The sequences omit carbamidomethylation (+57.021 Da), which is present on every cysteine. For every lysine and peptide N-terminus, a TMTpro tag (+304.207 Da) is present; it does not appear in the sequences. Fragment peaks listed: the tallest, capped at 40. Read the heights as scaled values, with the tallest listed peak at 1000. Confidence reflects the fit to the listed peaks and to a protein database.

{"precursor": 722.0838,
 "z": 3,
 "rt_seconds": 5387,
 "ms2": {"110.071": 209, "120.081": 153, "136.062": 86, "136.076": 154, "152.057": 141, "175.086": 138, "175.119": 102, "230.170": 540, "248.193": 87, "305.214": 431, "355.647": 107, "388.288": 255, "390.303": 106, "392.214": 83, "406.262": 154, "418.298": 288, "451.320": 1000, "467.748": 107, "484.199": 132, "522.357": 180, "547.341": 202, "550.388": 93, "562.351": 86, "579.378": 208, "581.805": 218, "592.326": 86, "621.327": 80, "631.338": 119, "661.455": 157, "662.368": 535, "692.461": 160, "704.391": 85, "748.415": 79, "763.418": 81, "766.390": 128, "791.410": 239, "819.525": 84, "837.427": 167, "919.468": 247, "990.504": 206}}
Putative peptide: TREQDVEVLEPLK
Probability: 75%
Other candidates: none of these 25%
Observed mass: 2163.230 Da
Identified fragments: 305.214 = intact tag; 406.262 = b1; 451.320 = y1; 467.748 = b5^2+; 581.805 = b7^2+; 631.338 = b8^2+; 661.455 = y3

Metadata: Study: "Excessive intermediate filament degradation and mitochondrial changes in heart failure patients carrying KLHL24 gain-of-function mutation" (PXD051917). Source organism: Homo sapiens. Digestion protease: trypsin. Tandem mass spectra were obtained on Orbitrap Exploris 480 by means of HCD fragmentation.